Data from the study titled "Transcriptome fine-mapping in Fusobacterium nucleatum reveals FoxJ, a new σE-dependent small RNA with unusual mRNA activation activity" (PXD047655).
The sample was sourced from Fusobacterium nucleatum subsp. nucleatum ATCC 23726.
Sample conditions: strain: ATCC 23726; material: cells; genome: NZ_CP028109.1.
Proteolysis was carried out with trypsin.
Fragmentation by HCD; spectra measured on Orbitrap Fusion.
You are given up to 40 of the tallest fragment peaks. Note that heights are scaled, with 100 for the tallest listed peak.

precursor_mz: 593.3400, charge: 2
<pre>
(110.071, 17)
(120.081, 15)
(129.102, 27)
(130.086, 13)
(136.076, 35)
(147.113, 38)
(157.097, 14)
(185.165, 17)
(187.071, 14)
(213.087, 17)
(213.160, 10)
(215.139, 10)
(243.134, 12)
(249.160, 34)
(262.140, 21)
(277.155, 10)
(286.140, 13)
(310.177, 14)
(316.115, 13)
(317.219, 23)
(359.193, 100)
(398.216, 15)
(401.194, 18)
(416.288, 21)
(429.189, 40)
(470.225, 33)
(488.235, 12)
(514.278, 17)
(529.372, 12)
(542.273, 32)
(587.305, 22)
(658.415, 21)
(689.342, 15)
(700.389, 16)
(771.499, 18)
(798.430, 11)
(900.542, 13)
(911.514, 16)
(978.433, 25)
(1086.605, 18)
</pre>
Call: VGEEIEIVGIK
Probability correct: 0.99
Modified residues: none | Calculated mass: 1184.6653 Da | Mass error: +0.2 ppm | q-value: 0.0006 | Source protein: Elongation factor Tu (tuf, Q8R603) | Residues: 239-249 | Species: Fusobacterium nucleatum | Neutral mass: 1184.665 Da
Fragment matches: 129.102 a2, 130.086 y1-NH3, 147.113 y1, 157.097 b2, 286.140 b3, 316.115 internal GEE, 317.219 y3, 416.288 y4, 529.372 y5, 658.415 y6, 771.499 y7, 900.542 y8, 1086.605 y10